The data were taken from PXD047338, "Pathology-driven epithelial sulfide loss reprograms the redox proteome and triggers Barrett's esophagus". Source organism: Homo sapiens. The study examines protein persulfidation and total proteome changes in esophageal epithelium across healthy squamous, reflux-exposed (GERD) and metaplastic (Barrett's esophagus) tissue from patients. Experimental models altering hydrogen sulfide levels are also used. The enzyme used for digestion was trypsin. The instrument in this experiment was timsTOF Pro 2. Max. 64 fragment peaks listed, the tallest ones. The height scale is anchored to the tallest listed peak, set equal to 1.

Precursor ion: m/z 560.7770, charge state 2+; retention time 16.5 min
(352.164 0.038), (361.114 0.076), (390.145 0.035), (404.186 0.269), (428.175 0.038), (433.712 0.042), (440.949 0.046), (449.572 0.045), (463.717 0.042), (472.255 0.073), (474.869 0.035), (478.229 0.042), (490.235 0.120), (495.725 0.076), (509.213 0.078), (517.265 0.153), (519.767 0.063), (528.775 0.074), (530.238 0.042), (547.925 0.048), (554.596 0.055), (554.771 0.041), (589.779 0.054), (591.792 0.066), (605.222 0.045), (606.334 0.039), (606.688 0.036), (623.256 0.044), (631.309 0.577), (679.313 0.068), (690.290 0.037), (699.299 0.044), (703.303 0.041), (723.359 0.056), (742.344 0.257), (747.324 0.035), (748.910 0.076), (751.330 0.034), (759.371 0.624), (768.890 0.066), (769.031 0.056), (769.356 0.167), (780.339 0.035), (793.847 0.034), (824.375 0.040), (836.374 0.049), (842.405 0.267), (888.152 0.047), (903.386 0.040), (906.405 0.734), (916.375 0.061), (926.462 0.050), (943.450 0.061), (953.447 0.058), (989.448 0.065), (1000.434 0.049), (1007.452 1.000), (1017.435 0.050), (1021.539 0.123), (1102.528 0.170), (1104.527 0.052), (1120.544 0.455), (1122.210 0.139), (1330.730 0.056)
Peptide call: ITM(ox)QNLNDR
Match confidence: 50%
Also possible: LTM(ox)QNLNDR (50%)
These differ only by I and L, which have the same mass.
Peak assignments (best match):
- 1007.452: y8
- 906.405: y7
- 759.371: y6
- 631.309: y5
- 404.186: y3
- 842.405: y7-CH4SO
- 742.344: y6-NH3
- 517.265: y4
- 490.235: b4
- 528.775: precursor-CH4SO²⁺
- 989.448: y8-H2O
- 943.450: y8-CH4SO
- 390.145: M(ox)QN internal